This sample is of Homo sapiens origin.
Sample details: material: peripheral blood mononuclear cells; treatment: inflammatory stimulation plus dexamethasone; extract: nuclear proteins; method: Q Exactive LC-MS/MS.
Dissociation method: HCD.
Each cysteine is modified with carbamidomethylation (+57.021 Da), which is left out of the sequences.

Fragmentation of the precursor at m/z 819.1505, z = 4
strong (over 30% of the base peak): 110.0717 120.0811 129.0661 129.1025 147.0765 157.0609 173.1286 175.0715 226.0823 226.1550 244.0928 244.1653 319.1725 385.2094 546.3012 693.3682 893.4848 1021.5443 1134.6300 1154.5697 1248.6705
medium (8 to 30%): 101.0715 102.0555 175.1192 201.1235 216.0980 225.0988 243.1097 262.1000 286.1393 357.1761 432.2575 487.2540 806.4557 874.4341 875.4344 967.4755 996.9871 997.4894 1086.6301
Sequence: SSSLNQQGAHSALSSASTSSHNLQSIFNIGSR, 90%
Mods: none | Formula: C134H217N45O51 | Error: -1.3 ppm | Neutral mass: 3272.573 Da | Order not shown by the fragments: S3-L13, S14-A16, S17-H21, G30-S31
What each peak is:
mz,ion
101.0715,Q immonium
110.0717,H immonium
120.0811,F immonium
129.0661,internal-GA
147.0765,a2
157.0609,b2-H2O
173.1286,internal-SL-CO
175.0715,b2
175.1192,y1
201.1235,internal-SL
216.0980,internal-QS
225.0988,internal-HS
243.1097,internal-NQ
244.0928,b3-H2O
319.1725,y3
357.1761,b4-H2O
432.2575,y4
546.3012,y5
693.3682,y6
806.4557,y7
874.4341,y16²⁺
893.4848,y8
996.9871,y19²⁺
997.4894,y19²⁺ isotope
1021.5443,y9
1134.6300,y10
1248.6705,y11